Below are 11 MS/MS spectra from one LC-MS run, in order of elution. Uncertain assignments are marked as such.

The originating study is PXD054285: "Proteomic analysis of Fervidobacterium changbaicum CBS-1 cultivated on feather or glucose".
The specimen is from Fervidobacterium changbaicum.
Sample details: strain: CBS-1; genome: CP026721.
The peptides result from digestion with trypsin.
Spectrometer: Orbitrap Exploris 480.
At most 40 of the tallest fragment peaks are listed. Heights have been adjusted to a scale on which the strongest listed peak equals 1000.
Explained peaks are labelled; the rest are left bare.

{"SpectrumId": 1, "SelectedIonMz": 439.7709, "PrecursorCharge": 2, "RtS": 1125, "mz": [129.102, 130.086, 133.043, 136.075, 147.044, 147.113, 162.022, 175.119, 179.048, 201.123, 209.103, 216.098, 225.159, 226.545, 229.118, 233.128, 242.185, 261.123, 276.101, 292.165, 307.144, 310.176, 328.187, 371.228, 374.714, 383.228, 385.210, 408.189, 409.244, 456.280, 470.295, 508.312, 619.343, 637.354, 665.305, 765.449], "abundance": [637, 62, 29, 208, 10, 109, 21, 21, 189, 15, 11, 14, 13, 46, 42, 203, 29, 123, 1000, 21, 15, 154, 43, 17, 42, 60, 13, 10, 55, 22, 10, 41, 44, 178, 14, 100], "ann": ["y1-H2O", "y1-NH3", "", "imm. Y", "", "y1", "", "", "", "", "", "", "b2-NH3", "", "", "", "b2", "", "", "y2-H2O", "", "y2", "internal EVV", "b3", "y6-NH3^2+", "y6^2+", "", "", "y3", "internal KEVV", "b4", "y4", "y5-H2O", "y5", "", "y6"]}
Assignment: LKEVVYK (99%)
Bonds covered: 6 of 6 | Termini: one end was not made by the enzyme

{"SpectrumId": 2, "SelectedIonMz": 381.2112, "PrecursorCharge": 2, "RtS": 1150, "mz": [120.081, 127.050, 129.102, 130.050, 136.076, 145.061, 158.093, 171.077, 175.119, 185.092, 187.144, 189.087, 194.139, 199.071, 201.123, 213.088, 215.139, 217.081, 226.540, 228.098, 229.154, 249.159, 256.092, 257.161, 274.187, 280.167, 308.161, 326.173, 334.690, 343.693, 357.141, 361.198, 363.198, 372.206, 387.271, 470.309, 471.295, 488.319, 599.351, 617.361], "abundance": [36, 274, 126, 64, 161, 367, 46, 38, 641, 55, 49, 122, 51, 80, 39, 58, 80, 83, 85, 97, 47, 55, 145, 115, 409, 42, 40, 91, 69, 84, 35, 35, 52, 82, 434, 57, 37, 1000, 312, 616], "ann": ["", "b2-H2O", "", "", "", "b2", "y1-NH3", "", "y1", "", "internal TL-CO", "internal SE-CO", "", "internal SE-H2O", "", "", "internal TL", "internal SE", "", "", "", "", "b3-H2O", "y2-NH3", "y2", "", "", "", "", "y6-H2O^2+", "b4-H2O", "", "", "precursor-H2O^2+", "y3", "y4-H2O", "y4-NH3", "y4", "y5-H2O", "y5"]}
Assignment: GSETLVR (99%)
Bonds covered: 5 of 6 | Termini: one end was not made by the enzyme

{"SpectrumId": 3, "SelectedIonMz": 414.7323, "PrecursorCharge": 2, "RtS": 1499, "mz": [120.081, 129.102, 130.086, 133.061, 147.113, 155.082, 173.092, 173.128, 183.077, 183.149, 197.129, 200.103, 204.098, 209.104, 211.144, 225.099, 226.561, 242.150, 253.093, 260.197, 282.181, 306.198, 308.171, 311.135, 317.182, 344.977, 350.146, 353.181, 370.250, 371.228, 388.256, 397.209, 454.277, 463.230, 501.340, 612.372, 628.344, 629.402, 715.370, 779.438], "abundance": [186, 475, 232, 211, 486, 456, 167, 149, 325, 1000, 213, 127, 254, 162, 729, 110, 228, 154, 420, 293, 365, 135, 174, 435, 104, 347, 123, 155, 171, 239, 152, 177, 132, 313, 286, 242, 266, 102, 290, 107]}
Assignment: no reliable match

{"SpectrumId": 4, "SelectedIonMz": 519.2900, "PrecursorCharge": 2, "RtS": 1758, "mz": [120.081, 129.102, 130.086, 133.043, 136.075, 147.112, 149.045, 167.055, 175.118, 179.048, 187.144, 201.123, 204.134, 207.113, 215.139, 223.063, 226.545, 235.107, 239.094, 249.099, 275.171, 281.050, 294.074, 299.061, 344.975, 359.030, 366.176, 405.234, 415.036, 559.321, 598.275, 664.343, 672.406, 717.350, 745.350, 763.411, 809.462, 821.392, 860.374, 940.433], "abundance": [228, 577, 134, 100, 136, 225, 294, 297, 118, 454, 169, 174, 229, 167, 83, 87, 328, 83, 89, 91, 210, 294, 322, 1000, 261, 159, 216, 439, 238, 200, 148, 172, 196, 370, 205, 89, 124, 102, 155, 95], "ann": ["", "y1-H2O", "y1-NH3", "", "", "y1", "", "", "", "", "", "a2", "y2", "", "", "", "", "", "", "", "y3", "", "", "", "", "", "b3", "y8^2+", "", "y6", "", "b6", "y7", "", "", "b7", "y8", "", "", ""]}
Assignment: VEHINAVAGK (99%)
Bonds covered: 7 of 9 | Termini: one end was not made by the enzyme

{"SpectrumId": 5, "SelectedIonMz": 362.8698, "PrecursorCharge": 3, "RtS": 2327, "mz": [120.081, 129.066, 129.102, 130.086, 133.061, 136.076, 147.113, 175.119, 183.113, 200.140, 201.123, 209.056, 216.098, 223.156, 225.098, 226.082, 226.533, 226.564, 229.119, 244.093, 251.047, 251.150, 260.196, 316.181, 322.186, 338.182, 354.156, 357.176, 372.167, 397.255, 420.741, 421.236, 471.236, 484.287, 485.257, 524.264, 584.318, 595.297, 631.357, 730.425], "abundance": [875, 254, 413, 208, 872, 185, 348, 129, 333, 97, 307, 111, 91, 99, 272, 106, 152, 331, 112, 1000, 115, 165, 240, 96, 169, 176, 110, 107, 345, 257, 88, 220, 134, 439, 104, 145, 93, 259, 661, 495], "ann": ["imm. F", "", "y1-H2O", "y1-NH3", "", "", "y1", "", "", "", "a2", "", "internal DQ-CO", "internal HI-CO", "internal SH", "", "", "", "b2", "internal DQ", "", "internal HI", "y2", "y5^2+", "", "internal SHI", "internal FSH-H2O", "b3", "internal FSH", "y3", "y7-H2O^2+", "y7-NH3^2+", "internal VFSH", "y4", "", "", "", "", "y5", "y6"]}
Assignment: IDQVFSHIK (99%)
Bonds covered: 7 of 8 | Termini: one end was not made by the enzyme

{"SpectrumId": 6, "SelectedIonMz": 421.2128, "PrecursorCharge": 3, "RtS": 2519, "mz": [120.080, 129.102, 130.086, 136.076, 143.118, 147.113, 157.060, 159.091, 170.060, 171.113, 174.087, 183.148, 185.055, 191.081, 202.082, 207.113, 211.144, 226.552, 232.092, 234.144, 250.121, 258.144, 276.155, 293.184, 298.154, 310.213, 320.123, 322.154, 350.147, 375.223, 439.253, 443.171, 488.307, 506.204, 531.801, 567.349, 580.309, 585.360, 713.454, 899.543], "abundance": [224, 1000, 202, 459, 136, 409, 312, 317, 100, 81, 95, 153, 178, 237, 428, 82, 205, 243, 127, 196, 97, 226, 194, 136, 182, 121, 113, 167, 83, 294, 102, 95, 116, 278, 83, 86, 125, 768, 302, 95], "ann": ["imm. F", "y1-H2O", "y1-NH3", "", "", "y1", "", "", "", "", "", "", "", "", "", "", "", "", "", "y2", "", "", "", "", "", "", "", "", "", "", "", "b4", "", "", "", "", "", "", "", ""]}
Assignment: SM(+15.99)HAPFELVSK (60%)

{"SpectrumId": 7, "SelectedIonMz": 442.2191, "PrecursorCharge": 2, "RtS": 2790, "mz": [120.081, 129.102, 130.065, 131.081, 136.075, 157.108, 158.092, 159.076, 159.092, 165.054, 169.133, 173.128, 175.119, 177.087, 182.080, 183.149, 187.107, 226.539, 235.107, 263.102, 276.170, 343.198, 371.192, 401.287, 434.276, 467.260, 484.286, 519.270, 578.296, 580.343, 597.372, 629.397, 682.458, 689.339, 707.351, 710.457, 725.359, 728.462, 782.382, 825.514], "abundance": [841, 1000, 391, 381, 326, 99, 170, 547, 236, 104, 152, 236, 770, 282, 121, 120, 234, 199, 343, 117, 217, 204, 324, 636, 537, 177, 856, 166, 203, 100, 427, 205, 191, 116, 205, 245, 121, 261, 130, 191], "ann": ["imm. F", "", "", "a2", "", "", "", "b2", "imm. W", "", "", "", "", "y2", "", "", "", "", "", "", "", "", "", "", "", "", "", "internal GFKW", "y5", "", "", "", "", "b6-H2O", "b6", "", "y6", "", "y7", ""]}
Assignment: TGFKWSTG (98%)
Bonds covered: 4 of 7 | Termini: one end was not made by the enzyme

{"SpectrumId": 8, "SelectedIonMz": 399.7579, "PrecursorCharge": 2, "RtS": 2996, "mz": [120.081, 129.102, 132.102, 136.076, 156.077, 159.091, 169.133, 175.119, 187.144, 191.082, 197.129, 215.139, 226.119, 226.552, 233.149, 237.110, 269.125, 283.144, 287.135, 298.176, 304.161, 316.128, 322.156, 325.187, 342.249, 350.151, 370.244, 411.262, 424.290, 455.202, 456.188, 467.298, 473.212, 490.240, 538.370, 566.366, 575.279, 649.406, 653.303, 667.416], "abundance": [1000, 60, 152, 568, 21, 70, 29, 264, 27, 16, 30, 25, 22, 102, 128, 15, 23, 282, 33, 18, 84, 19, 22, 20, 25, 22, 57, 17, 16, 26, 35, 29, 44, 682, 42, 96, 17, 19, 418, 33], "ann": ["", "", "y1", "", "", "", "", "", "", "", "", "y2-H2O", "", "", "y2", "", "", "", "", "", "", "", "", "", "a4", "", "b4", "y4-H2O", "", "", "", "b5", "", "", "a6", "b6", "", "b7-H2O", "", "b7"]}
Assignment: KIGAPVTL (75%)

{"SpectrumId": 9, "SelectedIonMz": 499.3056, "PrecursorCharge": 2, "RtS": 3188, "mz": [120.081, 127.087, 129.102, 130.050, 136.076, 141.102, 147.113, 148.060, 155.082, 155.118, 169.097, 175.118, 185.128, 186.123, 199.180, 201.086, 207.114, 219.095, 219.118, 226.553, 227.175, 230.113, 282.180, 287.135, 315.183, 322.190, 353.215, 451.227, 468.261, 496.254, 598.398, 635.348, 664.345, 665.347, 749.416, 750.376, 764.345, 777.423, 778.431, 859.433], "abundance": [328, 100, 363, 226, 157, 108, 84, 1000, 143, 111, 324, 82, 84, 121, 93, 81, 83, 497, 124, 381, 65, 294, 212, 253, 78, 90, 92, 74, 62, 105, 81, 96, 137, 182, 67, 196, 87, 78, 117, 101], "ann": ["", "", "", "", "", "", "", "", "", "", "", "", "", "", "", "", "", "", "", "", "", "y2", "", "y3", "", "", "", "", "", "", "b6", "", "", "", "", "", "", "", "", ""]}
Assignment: SKGVILIGPN (50%)

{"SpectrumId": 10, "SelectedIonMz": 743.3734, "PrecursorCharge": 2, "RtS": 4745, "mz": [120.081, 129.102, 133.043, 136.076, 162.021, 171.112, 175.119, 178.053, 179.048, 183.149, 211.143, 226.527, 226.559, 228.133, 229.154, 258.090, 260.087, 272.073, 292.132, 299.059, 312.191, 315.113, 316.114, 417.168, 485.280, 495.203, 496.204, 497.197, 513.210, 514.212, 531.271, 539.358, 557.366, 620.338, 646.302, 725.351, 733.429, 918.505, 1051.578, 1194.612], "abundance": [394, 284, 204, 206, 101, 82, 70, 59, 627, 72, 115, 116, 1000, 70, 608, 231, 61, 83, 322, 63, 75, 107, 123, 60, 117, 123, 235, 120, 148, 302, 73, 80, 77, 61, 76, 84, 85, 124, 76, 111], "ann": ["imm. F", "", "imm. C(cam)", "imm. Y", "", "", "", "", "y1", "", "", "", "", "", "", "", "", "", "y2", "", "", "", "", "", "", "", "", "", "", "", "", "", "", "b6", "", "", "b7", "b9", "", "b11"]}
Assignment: KYGATVIANFELC(+57.02) (90%)
Bonds covered: 5 of 12 | Termini: one end was not made by the enzyme

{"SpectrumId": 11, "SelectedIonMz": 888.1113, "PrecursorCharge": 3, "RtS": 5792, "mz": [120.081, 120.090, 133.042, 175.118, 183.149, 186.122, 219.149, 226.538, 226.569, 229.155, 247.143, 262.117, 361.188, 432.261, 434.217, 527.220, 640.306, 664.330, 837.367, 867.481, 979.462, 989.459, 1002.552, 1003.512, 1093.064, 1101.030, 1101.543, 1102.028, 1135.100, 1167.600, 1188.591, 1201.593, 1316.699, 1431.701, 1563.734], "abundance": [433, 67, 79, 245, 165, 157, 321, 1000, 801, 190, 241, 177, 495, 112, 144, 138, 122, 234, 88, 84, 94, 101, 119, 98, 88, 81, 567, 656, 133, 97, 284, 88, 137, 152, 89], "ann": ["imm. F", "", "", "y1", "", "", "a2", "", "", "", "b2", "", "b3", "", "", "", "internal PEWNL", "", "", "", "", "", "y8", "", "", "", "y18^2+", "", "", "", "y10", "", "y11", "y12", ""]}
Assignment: VFNVPEWNLMDKGEISEAQLWR selected as M+1 (90%)
Bonds covered: 8 of 21